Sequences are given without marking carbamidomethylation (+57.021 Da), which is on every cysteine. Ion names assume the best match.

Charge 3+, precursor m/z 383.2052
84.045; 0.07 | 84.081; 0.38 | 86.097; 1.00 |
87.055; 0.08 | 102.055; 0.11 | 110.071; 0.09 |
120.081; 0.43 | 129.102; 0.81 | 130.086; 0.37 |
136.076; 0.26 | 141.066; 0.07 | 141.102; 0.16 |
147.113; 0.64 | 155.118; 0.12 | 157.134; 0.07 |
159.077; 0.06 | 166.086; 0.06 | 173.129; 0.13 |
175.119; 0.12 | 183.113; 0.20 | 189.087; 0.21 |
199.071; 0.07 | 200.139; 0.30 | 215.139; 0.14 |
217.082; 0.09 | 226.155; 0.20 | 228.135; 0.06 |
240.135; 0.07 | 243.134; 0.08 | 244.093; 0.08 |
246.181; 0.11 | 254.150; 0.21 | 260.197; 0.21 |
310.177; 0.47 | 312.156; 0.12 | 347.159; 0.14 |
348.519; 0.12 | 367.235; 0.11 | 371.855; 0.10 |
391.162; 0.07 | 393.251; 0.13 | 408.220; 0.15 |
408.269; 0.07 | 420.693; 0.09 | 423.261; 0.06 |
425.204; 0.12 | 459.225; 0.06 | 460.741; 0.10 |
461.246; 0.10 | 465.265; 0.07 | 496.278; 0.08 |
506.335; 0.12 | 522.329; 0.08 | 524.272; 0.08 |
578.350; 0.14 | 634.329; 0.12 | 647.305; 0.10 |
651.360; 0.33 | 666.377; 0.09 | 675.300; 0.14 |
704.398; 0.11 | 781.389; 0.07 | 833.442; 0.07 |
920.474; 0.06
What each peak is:
  84.081 immonium K-NH3
  86.097 immonium L/I
  120.081 immonium F
  129.102 y1-H2O
  130.086 y1-NH3
  147.113 y1
  183.113 b2-NH3
  200.139 b2
  260.197 y2
  310.177 y5++
  312.156 internal-VN[Deamidated]P
  459.225 internal-VN[Deamidated]PF
  833.442 y7
Match: KAN[Deamidated]N[Deamidated]VN[Deamidated]PFLK (secure, 98%)
Elemental formula: C52H82N12O17
Theoretical neutral mass: 1146.5921 Da
Mass error: +1.5 ppm
Share of listed intensity explained: 47%
Backbone bonds with an ion: 5 of 9
Order not fixed by the main ion series: K1-A2, N4-V5, N6-F8

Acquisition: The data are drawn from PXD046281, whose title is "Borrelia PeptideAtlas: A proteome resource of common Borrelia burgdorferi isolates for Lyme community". Biological source: Borreliella burgdorferi. Conditions of this sample: run type: fraction series; strain: B31-5A4; extract: total proteome, high pH reversed-phase fractionation; fraction: fraction 14.